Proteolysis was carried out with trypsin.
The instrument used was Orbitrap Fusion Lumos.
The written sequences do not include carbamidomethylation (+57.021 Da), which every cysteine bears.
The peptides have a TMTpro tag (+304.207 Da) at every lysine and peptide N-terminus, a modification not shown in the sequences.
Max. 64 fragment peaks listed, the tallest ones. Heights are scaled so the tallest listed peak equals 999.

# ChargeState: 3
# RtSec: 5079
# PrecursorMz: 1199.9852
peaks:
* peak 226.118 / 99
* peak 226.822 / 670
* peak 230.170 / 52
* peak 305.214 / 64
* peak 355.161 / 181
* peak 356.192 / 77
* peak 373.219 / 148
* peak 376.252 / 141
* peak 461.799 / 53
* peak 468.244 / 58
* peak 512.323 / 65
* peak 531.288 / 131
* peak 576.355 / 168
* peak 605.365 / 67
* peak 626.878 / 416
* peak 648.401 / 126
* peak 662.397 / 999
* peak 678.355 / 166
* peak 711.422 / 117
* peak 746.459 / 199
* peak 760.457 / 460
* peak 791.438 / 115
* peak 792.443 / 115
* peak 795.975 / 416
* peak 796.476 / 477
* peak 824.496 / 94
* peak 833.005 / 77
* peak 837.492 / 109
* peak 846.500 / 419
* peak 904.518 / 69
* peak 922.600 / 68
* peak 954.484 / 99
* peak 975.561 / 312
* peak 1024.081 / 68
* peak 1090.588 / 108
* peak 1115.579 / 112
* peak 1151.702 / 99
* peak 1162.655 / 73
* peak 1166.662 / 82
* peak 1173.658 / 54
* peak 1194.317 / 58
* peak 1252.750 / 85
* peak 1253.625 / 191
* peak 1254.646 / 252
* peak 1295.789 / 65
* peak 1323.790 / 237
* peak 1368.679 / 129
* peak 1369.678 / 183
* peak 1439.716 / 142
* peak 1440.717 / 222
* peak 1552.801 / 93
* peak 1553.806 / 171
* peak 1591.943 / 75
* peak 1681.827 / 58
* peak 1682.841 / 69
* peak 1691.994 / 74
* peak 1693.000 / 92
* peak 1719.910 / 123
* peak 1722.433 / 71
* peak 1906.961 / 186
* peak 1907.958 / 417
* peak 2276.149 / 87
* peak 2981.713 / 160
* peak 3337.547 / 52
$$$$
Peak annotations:
373.219: y3
531.288: y5
678.355: y6
791.438: y7
904.518: y8
975.561: y9
1090.588: y10
1368.679: y12
1439.716: y13
1552.801: y14
1906.961: y17
376.252: b1
922.600: b4
461.799: b4++
512.323: b5++
1151.702: b6
576.355: b6++
1252.750: b7
626.878: b7++
1323.790: b8
662.397: b8++
760.457: b10++
795.975: b11++
1691.994: b12
846.500: b12++
356.192: y3-NH3
837.492: b12-H2O++
1295.789: a8
1194.317: precursor-NH3+++
226.118: internal-PQ
355.161: internal-PQE
468.244: internal-PQEL
648.401: internal-GGKT
305.214: tag ion
792.443: y7 iso1
796.476: b11++ iso1
1369.678: y12 iso1
1440.717: y13 iso1
1553.806: y14 iso1
1693.000: b12 iso1
1907.958: y17 iso1
Proposed sequence: AGGKTQTAPVATPQELADYDAIIFGTPTR (confidence 0.99)
Modifications: only the fixed ones | Chemical formula: C148[13C]14H259N37[15N]4O50 | Calculated monoisotopic mass: 3596.9336 Da | Bonds covered: 19 of 28